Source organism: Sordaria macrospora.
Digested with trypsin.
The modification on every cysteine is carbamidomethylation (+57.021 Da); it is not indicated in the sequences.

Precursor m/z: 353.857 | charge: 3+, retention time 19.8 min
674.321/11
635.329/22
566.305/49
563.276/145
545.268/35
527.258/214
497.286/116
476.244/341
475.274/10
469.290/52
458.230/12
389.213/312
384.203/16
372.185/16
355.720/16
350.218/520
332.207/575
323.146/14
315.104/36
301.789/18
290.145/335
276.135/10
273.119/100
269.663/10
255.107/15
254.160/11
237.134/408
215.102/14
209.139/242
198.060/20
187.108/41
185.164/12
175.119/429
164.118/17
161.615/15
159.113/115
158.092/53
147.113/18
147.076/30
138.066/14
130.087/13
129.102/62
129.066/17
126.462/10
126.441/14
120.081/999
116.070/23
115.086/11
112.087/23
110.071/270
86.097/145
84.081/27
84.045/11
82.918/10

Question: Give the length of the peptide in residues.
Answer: Residues: 9.

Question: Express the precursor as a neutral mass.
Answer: Taking the proton mass 1.00728 off the m/z and then multiplying by 3 gives 1058.549 Da.

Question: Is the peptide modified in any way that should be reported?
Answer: No, none.

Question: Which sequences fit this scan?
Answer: HVIFSSVDR - 99%

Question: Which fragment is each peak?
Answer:
175.119  y1
290.145  y2
389.213  y3
476.244  y4
563.276  y5
237.134  b2
350.218  b3
497.286  b4
158.092  y1-NH3
273.119  y2-NH3
372.185  y3-NH3
458.230  y4-H2O
545.268  y5-H2O
332.207  b3-H2O
566.305  b5-H2O
209.139  a2
469.290  a4
159.113  int(SV-CO)
187.108  int(SV)
215.102  int(VD)
86.097  imm L/I
110.071  imm H
112.087  imm R-NH3
120.081  imm F

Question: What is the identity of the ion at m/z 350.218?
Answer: m/z 350.218 is labelled b3, which refers to the first 3 residues (HVI), charge 1+.

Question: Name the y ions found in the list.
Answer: y1, y2, y3, y4 and y5.